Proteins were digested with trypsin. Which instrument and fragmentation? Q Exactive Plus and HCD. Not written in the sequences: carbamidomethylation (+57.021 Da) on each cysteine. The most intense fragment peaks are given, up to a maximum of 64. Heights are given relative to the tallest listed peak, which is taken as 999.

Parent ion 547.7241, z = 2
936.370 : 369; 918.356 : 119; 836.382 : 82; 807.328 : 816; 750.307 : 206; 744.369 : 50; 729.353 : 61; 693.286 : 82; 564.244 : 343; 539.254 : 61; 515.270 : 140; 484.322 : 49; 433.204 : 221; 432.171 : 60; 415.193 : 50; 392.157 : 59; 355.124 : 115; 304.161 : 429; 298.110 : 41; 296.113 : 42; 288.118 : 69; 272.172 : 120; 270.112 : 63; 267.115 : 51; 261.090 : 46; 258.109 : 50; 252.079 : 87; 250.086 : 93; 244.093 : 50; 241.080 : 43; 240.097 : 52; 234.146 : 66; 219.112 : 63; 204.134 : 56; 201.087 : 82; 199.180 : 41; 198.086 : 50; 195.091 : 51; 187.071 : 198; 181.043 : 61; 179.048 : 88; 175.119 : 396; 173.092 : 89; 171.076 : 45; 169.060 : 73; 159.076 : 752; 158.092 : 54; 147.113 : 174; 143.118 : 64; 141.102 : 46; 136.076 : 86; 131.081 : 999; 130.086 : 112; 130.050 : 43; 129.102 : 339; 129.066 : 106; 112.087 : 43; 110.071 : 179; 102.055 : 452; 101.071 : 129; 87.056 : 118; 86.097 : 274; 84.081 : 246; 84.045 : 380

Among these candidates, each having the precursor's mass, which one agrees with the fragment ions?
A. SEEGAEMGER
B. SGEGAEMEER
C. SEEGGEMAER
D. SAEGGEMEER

Chosen: D (SAEGGEMEER). b and y ions matched in the spectrum: 2 for A, 5 for B, 2 for C and 10 for D.

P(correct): 0.99
Ion assignments: y1 (175.119), y2 (304.161), y3 (433.204), y4 (564.244), y5 (693.286), y6 (750.307), y7 (807.328), y8 (936.370), b2 (159.076), b3 (288.118), y1-NH3 (158.092), y3-H2O (415.193), y8-H2O (918.356), b3-H2O (270.112), a2 (131.081), int. EG-H2O (169.060), int. AE-CO (173.092), int. EG (187.071), int. AE (201.087), int. AEG-H2O (240.097), int. EGG (244.093), int. AEG (258.109), int. EM (261.090), Imm-E-H2O (84.045), Imm-E (102.055), Imm-R-NH3 (112.087)